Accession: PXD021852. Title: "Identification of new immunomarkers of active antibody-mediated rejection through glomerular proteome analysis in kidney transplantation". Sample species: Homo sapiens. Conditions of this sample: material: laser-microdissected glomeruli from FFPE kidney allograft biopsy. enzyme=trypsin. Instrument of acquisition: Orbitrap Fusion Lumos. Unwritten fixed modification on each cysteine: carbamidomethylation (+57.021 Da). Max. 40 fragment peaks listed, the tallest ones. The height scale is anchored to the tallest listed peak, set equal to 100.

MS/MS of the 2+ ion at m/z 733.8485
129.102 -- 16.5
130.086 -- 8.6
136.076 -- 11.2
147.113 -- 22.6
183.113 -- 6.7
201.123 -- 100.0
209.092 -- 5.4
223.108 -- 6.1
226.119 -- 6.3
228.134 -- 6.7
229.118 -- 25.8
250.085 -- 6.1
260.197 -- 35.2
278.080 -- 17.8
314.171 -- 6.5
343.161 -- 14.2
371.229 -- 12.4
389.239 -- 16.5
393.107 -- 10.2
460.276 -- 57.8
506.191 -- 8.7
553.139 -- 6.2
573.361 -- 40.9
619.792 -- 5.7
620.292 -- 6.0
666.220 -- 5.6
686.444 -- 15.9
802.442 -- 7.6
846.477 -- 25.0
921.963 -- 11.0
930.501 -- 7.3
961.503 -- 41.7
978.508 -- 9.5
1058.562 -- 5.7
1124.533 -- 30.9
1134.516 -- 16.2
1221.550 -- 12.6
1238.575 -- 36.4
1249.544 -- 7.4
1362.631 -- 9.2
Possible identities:
1) DLNM(diox)DCIIAEIK, 90%
Mods: dioxidation on M4 | Formula: C60H103N15O23S2 | Intensity explained: 84% | Stretches of unproven order: D1-L2
Marked peaks: {"a2": 201.123, "y4": 460.276, "y8": 961.503, "y5": 573.361, "y10": 1238.575, "y2": 260.197, "y9": 1124.533, "b2": 229.118, "y7": 846.477, "y1": 147.113, "internal NM(diox)": 278.080, "y3": 389.239, "y1-18": 129.102, "y6": 686.444, "b3": 343.161, "y10-17": 1221.550, "y3-18": 371.229, "internal NM(diox)D": 393.107, "b4": 506.191, "y1-17": 130.086, "internal LN": 228.134, "internal IAE": 314.171, "internal NM(diox)DC": 553.139, "internal NM(diox)-28": 250.085, "y10(2+) M+1": 620.292, "y10(2+)": 619.792}